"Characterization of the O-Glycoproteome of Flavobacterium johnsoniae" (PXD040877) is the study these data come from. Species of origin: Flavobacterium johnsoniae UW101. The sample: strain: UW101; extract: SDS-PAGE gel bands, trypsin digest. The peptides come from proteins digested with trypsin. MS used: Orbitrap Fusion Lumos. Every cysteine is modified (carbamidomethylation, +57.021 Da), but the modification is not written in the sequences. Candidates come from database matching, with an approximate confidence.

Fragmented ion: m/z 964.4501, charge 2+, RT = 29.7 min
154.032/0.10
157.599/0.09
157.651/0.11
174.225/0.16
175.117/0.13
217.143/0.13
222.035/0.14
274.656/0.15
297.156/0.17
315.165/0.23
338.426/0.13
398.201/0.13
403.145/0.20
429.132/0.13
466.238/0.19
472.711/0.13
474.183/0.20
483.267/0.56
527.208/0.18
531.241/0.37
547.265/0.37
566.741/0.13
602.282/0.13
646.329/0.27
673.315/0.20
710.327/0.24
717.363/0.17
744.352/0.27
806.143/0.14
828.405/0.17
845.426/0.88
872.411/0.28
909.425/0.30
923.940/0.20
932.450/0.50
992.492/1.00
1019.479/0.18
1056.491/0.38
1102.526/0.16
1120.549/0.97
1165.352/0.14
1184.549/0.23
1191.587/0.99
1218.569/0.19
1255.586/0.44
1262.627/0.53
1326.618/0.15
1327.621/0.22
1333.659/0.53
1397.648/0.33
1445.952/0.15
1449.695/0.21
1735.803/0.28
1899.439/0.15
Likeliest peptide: KADTDAAAQFGAAYPM[Oxidation]GAR - firm
Formula: C82H126N24O28S; Monoisotopic mass: 1926.8894 Da; Error: -2.0 ppm; Cleavages seen: 10 of 18; Protein match: 8-amino-7-oxononanoate synthase (Fjoh_2419, A5FH75); Organism: Flavobacterium johnsoniae; Measured neutral mass: 1926.886 Da; Stretches of unproven order: K1-D3, T4-D5, G11-A13, P15-A18
Assigned peaks:
154.032/0.10 ?
157.599/0.09 ?
157.651/0.11 ?
174.225/0.16 ?
175.117/0.13 y1
217.143/0.13 ?
222.035/0.14 ?
274.656/0.15 ?
297.156/0.17 b3-H2O
315.165/0.23 b3
338.426/0.13 ?
398.201/0.13 b4-H2O
403.145/0.20 int. ADTD
429.132/0.13 ?
466.238/0.19 ?
472.711/0.13 ?
474.183/0.20 ?
483.267/0.56 y5-CH4SO
527.208/0.18 ?
531.241/0.37 b5
547.265/0.37 y5
566.741/0.13 ?
602.282/0.13 b6
646.329/0.27 y6-CH4SO
673.315/0.20 b7
710.327/0.24 y6
717.363/0.17 y7-CH4SO
744.352/0.27 b8
806.143/0.14 ?
828.405/0.17 ?
845.426/0.88 y9-CH4SO
872.411/0.28 b9
909.425/0.30 y9
923.940/0.20 ?
932.450/0.50 prec-CH4SO^2
992.492/1.00 y10-CH4SO
1019.479/0.18 b10
1056.491/0.38 y10
1102.526/0.16 ?
1120.549/0.97 y11-CH4SO
1165.352/0.14 ?
1184.549/0.23 y11
1191.587/0.99 y12-CH4SO
1218.569/0.19 b13
1255.586/0.44 y12
1262.627/0.53 y13-CH4SO
1326.618/0.15 y13
1327.621/0.22 y13 iso1
1333.659/0.53 y14-CH4SO
1397.648/0.33 y14
1445.952/0.15 ?
1449.695/0.21 ?
1735.803/0.28 y18-CH4SO
1899.439/0.15 ?